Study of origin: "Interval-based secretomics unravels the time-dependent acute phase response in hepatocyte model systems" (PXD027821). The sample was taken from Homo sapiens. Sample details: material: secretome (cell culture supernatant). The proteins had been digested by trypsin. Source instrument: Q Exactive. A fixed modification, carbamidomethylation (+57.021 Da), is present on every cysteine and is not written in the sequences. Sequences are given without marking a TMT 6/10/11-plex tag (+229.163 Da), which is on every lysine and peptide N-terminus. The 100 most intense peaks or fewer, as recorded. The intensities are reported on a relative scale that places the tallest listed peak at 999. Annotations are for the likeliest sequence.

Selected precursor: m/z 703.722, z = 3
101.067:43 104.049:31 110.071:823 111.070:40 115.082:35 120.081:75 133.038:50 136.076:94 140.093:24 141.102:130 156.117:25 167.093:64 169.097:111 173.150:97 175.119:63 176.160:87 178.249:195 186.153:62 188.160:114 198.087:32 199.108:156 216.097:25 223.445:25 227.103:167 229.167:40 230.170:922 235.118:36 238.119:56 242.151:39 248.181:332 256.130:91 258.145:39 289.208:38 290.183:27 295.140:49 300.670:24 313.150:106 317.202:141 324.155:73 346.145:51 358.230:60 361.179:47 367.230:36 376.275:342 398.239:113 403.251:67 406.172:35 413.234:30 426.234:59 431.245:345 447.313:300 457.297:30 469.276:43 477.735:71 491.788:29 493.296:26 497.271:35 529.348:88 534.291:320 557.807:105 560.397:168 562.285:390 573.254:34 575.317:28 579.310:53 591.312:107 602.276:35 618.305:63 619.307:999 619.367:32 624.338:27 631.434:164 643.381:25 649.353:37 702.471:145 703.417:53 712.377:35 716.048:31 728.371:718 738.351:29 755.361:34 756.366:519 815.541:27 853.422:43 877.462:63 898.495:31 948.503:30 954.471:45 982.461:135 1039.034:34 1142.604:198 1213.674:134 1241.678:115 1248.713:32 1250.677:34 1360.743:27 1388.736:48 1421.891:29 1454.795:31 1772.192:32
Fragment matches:
b4: 619.31
cleaved tag: 230.17
immonium H: 110.07
a5: 728.37
b5: 756.37
b3: 562.29
b2: 431.25
y1: 376.28
a3: 534.29
y2: 447.31
y3: 560.40
PE internal: 227.10
y4: 631.43
PE-CO internal: 199.11
b1: 317.20
b7: 982.46
PA-CO internal: 141.10
PA internal: 169.10
a4: 591.31
PASG internal: 313.15
PAS internal: 256.13
PEP internal: 324.16
a2: 403.25
PASGL internal: 426.23
PAS-H2O internal: 238.12
a7: 954.47
b6: 853.42
SGL internal: 258.15
GLA internal: 242.15
a1: 289.21
HP internal: 235.12
b4-NH3: 602.28
PASGLA internal: 497.27
ASG-H2O internal: 198.09
b2-H2O: 413.23
b5-H2O: 738.35
ASG internal: 216.10
Candidate peptides:
1. SNMGHPEPASGLAALAK, confident, 99%
Modifications: only the fixed ones
Calculated monoisotopic mass: 2108.1454 Da
Share of listed intensity explained: 67%
Bond coverage: 11 of 16
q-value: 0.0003
Protein match: Fatty acid synthase (FASN, P49327)
Location: 327-343
Residues whose order the peaks leave open: P8-A13